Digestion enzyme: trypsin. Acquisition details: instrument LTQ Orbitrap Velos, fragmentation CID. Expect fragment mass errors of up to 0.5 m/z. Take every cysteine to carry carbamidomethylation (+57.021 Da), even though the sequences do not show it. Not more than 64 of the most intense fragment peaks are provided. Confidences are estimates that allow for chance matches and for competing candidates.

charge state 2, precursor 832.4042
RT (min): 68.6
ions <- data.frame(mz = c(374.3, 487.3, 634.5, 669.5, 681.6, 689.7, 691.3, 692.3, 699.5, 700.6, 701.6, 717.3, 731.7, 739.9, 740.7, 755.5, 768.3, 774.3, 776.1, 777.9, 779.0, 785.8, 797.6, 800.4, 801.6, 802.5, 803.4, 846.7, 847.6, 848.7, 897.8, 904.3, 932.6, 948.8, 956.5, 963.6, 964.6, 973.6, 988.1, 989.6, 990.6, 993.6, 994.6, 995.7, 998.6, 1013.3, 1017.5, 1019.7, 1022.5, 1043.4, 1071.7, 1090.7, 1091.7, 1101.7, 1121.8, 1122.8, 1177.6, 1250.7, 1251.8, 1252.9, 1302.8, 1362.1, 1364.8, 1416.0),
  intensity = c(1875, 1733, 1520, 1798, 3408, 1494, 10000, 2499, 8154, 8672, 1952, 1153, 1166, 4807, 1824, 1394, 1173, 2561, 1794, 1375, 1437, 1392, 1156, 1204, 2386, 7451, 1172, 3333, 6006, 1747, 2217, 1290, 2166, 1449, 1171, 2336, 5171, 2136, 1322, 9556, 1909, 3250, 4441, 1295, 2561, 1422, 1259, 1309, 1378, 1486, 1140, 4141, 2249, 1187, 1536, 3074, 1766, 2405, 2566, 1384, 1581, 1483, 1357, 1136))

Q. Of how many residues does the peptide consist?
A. Length: 15 residues.

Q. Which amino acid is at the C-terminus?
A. Residue: histidine (H).

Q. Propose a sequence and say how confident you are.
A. LADNCTGLQGFLAFH, probability 99%

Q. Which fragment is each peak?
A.
- 374.3: y3
- 487.3: y4
- 634.5: y5
- 691.3: y6
- 692.3: y6 M+1
- 776.1: y14^2
- 932.6: y8
- 956.5: b9-17
- 973.6: b9
- 989.6: y9
- 990.6: y9 M+1
- 1090.7: y10
- 1091.7: y10 M+1
- 1177.6: b11
- 1250.7: y11
- 1364.8: y12

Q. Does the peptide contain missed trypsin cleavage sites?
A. No missed sites.

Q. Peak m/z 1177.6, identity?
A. Ion: b11. m/z: 1177.6. Corresponds to the first 11 residues (LADNCTGLQGF), charge 1+.